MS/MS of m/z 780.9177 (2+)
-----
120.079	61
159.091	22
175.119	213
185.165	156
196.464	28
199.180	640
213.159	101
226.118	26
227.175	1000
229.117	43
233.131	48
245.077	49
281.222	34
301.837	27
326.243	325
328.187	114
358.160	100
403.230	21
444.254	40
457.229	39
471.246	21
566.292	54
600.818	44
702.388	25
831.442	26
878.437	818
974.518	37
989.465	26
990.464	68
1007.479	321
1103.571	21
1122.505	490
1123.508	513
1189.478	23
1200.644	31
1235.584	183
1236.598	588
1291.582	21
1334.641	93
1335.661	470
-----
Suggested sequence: ILVEEFEGSIPTAR
Estimated confidence: 0.90
Chemical formula: C70H113N17O23
Error: +0.8 ppm
Matched intensity: 38%
Bonds covered: 4 of 13
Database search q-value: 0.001
Protein match: USP domain-containing protein (SMACR_06496, A0A8S8ZJD6)
Position in protein: 799-812
Protein's organism: Sordaria macrospora
Order taken from the database: E4-I10, P11-A13
Assignments: 227.175 [b2+], 199.180 [a2+], 326.243 [b3+], 175.119 [y1+], 1235.584 [y11+], 358.160 [int VEE], 1334.641 [y12+], 120.079 [immonium F], 444.254 [y4+], 471.246 [int LVEE]

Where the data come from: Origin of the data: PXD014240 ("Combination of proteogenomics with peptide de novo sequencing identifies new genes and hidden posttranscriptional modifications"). The sample comes from Sordaria macrospora. Sample conditions: strain: R19027 (wild type); genotype: wild type; genome: PRJNA391581; material: mycelium; time: 7 days; medium: BMM liquid medium; method: trypsin digestion, pH 8. Proteins were proteolysed with trypsin.